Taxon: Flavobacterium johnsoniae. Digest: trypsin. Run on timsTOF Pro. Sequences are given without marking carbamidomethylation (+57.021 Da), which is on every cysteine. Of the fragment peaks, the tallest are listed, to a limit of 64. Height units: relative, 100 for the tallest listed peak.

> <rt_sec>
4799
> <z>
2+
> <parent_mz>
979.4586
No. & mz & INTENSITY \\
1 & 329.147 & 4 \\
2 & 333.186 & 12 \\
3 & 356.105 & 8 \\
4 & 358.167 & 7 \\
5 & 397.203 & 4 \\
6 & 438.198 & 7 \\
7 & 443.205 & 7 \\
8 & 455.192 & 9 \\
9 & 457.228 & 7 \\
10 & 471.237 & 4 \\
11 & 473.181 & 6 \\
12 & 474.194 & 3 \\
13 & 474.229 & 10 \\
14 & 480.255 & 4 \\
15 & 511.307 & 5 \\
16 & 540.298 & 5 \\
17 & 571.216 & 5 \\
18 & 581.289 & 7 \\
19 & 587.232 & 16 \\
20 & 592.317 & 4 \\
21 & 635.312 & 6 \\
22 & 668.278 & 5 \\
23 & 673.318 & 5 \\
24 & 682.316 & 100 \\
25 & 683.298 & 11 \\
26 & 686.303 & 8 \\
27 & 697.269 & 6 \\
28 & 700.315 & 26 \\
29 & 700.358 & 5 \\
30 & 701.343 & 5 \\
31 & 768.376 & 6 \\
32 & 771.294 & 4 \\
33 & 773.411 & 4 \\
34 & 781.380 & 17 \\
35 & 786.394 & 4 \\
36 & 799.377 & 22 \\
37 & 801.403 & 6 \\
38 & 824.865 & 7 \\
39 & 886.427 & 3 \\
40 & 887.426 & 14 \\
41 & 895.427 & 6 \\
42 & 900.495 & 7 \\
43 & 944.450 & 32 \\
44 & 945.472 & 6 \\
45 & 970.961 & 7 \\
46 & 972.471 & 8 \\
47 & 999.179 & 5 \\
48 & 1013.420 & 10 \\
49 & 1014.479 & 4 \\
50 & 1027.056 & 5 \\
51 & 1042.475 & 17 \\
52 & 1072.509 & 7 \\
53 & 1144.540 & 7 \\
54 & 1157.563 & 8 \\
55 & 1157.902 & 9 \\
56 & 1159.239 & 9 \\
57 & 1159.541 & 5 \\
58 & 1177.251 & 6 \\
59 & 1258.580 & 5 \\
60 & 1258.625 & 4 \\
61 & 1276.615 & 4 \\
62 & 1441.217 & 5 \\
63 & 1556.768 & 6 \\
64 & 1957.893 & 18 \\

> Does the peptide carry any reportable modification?
No modifications to list.

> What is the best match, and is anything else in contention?
NDVEEIVSQYVSDFGTR
Certainty: 99%

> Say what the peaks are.
y6 at 682.316; y8 at 944.450; b6 at 700.315; b7 at 799.377; y7 at 781.380; b5 at 587.232; y3 at 333.186; b6-NH3 at 683.298; y9 at 1072.509; precursor-NH3++ at 970.961; y10 at 1159.541; b11-H2O at 1258.580; y4 at 480.255; y11 at 1258.625; b11 at 1276.615; b3 at 329.147; b9 at 1014.479; b8 at 886.427

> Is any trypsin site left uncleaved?
None were missed.

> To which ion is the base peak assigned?
Identity of m/z 682.316: y6 - the last 6 residues (SDFGTR), charge 1+.

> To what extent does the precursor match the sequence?
The m/z should be 979.4605 in theory, so the error is -2.0 ppm.

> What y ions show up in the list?
y3, y4, y6, y7, y8, y9, y10 and y11.